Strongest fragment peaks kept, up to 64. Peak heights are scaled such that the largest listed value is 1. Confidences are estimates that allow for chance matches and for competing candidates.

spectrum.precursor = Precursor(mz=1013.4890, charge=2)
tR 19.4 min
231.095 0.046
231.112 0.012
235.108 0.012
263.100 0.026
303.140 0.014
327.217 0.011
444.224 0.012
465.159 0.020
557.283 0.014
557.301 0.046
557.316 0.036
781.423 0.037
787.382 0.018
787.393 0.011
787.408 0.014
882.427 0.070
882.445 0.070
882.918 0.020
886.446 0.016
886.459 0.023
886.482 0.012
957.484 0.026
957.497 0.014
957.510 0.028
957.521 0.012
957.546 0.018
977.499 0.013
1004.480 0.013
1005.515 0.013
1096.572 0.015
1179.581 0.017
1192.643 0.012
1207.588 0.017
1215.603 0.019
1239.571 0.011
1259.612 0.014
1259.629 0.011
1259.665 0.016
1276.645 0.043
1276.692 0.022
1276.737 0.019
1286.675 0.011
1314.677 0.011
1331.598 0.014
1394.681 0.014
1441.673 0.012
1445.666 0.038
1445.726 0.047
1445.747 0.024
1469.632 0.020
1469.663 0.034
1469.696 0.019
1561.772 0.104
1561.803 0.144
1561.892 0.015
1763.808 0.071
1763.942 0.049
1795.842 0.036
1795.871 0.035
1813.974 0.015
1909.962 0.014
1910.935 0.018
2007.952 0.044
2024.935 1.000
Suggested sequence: FDSDVGEYRAVTELGRPD, probability 0.99
Modifications: none | Elemental formula: C87H132N24O32 | Calculated monoisotopic mass: 2024.9439 Da | Cleavages seen: 9 of 17 | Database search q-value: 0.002 | Protein match: HLA class II histocompatibility antigen, DR beta 5 chain (HLA-DRB5, Q30154) | Position in protein: 69-86 | Taxon: Homo sapiens | Order not shown by the fragments: F1-D2, S3-D4, V5-E7, Y8-R9, T12-E13, G15-R16, P17-D18
Marked peaks: 231.095: y2 | 444.224: y4 | 557.301: y5 | 787.393: y7 | 886.459: y8 | 957.497: y9 | 1276.645: y11 | 1561.803: y14 | 882.427: y16++ | 263.100: b2 | 465.159: b4 | 1239.571: b11 | 1469.663: b13 | 1795.871: b16 | 1096.572: y10-NH3 | 1259.629: y11-NH3 | 1445.726: y13-NH3 | 235.108: a2 | 1004.480: precursor-H2O++

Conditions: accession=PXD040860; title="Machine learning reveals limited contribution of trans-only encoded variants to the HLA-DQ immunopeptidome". Species sampled: Homo sapiens. Recorded for this sample: run type: fraction series; strain: IHW09072; material: HLA-homozygous B lymphoblastoid cells; medium: RPMI with 15% fetal bovine serum and sodium pyruvate; extract: HLA-DQ-bound peptides (SPVL3 antibody affinity eluate); fraction: RP-HPLC fraction 21. Which protease was used? None; the peptides were measured undigested. Spectrometer: TripleTOF 5600.